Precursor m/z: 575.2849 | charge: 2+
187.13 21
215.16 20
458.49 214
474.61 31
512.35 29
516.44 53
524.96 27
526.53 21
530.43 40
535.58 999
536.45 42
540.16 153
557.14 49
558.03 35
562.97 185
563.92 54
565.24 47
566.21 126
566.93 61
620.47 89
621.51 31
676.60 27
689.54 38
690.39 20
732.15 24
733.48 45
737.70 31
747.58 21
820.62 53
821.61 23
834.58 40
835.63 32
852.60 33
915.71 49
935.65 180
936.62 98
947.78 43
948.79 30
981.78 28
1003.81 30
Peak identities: 620.47 [y6], 733.48 [y7], 820.62 [y8], 935.65 [y9], 215.16 [b2], 530.43 [b5], 512.35 [b5-H2O], 566.21 [parent-H2O++], 621.51 [y6 13C], 821.61 [y8 13C], 936.62 [y9 13C]
First choice: DVDSLDSSLAK (secure, 99%)
Modified residues: none; Calculated monoisotopic mass: 1148.5561 Da; Share of listed intensity explained: 23%; Bonds covered: 4 of 10; Peptide ends: one end was not made by the enzyme; Stretches of unproven order: D1-V2, D6-K11

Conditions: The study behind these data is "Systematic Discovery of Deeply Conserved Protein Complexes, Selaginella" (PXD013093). The sample was sourced from Selaginella moellendorffii. Recorded for this sample: run type: fraction series; material: green tissue; extract: native protein extract, size exclusion chromatography; fraction: SEC fraction 05. Digestion: trypsin. Which instrument? Orbitrap Fusion Lumos. Fragments were measured at unit resolution, so match them within 0.5 m/z.